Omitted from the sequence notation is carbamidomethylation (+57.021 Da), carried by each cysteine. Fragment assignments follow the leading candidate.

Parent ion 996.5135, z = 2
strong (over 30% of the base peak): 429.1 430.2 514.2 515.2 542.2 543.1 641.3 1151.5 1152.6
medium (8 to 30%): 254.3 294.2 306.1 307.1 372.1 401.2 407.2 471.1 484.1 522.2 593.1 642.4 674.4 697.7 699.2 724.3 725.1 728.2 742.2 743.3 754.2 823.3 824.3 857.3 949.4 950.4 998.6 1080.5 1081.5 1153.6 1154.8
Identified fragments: 294.2 (y2 +FK); 407.2 (y3 +L); 522.2 (y4 +D); 593.1 (y5 +A); 949.4 (y9); 1080.5 (y10 +M); 1151.5 (y11 +A); 372.1 (b3 +[-17.0265]-QPY); 429.1 (b4 +G); 542.2 (b5 +I); 641.3 (b6 +V); 742.2 (b7 +T); 724.3 (b7-H2O); 823.3 (b8-H2O); 824.3 (b8-NH3); 401.2 (a4); 514.2 (a5); 543.1 (b5 M+1); 642.4 (b6 M+1); 950.4 (y9 M+1)
Best hit: [-17.0265]-QPYGIVTVAMGEGIADLFK
Confidence: 99%
Lower-ranked matches: none found
Modifications: cyclisation to pyroglutamate on the N-terminus
Elemental formula: C92H142N20O27S
Mass error: +2.5 ppm
Bond coverage: 12 of 18
Protein match: Protein YloV (yloV, O34751)
Species: Bacillus subtilis
Neutral mass: 1991.012 Da
Order not shown by the fragments: Q1-Y3, G11-I14, F18-K19

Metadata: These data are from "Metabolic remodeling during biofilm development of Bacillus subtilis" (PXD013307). Sampled organism(s): Bacillus subtilis subsp. subtilis NCIB 3610 = ATCC 6051 = DSM 10. Peptides were produced with trypsin as the protease. Note that fragmentation was by HCD. Fragments were measured at unit resolution, so match them within 0.5 m/z.